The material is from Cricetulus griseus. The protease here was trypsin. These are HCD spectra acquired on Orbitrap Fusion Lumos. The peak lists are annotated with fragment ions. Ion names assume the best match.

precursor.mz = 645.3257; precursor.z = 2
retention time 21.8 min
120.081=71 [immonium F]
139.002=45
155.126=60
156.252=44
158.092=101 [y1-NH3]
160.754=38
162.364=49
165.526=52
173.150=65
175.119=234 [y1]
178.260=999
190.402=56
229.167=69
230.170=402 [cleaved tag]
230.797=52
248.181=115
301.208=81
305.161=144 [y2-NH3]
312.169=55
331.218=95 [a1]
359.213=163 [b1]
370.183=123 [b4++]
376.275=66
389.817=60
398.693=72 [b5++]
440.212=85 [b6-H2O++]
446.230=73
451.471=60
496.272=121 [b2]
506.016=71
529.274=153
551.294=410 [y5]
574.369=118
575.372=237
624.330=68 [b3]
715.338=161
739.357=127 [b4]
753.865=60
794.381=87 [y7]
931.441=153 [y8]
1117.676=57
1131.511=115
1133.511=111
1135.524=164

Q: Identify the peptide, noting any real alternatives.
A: [TMT6plex]-EHQDGTAFR (almost certain, 99%)

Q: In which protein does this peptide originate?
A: Histone-lysine N-methyltransferase NSD2 (Nsd2, A0A8C2QEJ5), residues 1305 to 1313; the same sequence is also encoded elsewhere (other genes: 1).

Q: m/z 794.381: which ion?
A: m/z: 794.381 | Ion: y7 | Description: the last 7 residues (QDGTAFR), charge 1+

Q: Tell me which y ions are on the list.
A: y1, y5, y7 and y8.

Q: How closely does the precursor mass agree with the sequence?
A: The calculated m/z is 645.3254, so the error is +0.4 ppm.